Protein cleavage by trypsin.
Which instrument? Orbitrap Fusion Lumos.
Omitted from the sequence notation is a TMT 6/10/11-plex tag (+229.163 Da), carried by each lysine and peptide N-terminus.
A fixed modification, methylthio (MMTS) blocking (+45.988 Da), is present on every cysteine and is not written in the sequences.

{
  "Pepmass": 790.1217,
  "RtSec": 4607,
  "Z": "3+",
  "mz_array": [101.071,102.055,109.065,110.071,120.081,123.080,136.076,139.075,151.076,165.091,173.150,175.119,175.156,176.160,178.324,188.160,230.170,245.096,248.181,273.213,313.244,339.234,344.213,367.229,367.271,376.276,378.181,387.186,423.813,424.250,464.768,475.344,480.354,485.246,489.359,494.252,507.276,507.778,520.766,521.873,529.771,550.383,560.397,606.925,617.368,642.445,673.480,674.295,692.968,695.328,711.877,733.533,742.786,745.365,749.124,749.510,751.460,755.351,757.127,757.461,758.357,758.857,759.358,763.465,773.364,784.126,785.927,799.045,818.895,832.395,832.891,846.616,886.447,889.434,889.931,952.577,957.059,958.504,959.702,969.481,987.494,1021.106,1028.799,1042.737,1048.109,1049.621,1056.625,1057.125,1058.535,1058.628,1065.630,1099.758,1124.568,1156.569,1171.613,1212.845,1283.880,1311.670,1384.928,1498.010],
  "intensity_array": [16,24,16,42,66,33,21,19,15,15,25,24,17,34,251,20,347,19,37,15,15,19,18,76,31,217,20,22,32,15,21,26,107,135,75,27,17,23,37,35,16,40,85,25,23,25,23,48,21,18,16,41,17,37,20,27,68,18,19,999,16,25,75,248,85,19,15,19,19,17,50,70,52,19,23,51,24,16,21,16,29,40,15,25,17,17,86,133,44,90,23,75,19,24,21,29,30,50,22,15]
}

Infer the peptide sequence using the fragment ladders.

The precursor at m/z 790.1217 with charge 3+ has a neutral mass of 2367.343 Da.

y ions read from the C-terminal end; the starting point is water plus a proton (19.018):
y1 376.276: +357.258 = K(+229.16)
y2 733.533: +357.257 = K(+229.16)
y3 846.616: +113.083 = L/I
y4 959.702: +113.086 = L/I
What is left from the last y ion to MH+: 1408.65 = residues left unassigned

b ions in order from the N-terminus, measured from a proton (1.007):
b1 367.229: +366.222 = H with the terminal +229.16
b2 424.250: +57.021 = G
b4 674.295: +250.045 = tentatively C(+45.99) + T, order unknown
b5 773.364: +99.069 = V
b6 886.447: +113.083 = L/I
b7 987.494: +101.047 = T
b8 1058.535: +71.041 = A
b9 1171.613: +113.078 = L/I

Joining the ladders at b 1171.613 and y 959.702: 238.04 = residues left unassigned

So far the sequence reads HG[gap 250.045]VLTAL[gap 238.04]LLKK, with masses in place of the unread parts. L stands for leucine or isoleucine, which have the same mass.

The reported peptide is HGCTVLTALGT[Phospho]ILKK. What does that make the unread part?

250.045 Da is C[Methylthio]T, whose residues add up to 250.045.
238.04 Da is GT[Phospho], whose residues add up to 238.035.
The whole peptide comes to 2367.339 Da, against 2367.343 measured.

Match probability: 0.99
Peak labels: 376.276 y1 | 733.533 y2 | 367.271 y2++ | 846.616 y3 | 423.813 y3++ | 959.702 y4 | 480.354 y4++ | 367.229 b1 | 424.250 b2 | 674.295 b4 | 773.364 b5 | 387.186 b5++ | 886.447 b6 | 987.494 b7 | 494.252 b7++ | 1058.535 b8 | 529.771 b8++ | 1171.613 b9 | 1042.737 y5-H3PO4 | 521.873 y5-H3PO4++ | 1099.758 y6-H3PO4 | 550.383 y6-H3PO4++ | 1212.845 y7-H3PO4 | 606.925 y7-H3PO4++ | 1283.880 y8-H3PO4 | 642.445 y8-H3PO4++ | 1384.928 y9-H3PO4 | 692.968 y9-H3PO4++ | 1498.010 y10-H3PO4 | 749.510 y10-H3PO4++ | 799.045 y11-H3PO4++ | 952.577 y14-H3PO4++ | 755.351 b5-H2O | 378.181 b5-H2O++ | 969.481 b7-H2O | 485.246 b7-H2O++ | 520.766 b8-H2O++ | 1311.670 b11-H3PO4 | 339.234 a1 | 745.365 a5 | 757.461 parent-H3PO4+++ | 110.071 immonium H | 230.170 tag ion